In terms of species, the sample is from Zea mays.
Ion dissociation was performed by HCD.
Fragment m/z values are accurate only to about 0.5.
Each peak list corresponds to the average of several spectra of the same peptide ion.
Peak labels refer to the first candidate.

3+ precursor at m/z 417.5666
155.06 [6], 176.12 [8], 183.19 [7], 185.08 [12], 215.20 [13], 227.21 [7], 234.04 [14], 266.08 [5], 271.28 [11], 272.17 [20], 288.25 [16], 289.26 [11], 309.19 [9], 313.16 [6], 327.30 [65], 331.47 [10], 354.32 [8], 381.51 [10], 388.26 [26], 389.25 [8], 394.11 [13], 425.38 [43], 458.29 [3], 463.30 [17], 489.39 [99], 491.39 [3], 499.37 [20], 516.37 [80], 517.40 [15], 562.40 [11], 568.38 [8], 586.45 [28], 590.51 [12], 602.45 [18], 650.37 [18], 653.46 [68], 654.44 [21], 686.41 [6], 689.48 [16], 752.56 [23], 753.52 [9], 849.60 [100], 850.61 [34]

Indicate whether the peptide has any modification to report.
No modification to report.

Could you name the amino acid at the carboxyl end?
The residue is arginine (R).

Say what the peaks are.
271.28: y2-NH3 | 288.25: y2 | 327.30: y5++ | 394.11: y10+++ | 425.38: y7++ | 489.39: y8++ | 499.37: b5 | 516.37: y4 | 517.40: y4 13C | 590.51: y10++ | 653.46: y5 | 654.44: y5 13C | 752.56: y6 | 753.52: y6 13C | 849.60: y7 | 850.61: y7 13C

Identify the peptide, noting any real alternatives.
ASDKPVHEVIR - 0.99

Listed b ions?
b5.

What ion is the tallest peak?
The annotation at m/z 849.60 is y7, which stands for the last 7 residues (PVHEVIR), charge 1+.

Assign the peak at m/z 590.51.
m/z 590.51 corresponds to y10++, i.e. the last 10 residues (SDKPVHEVIR), charge 2+.

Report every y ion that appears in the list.
y2, y4, y5, y6, y7, y8 and y10.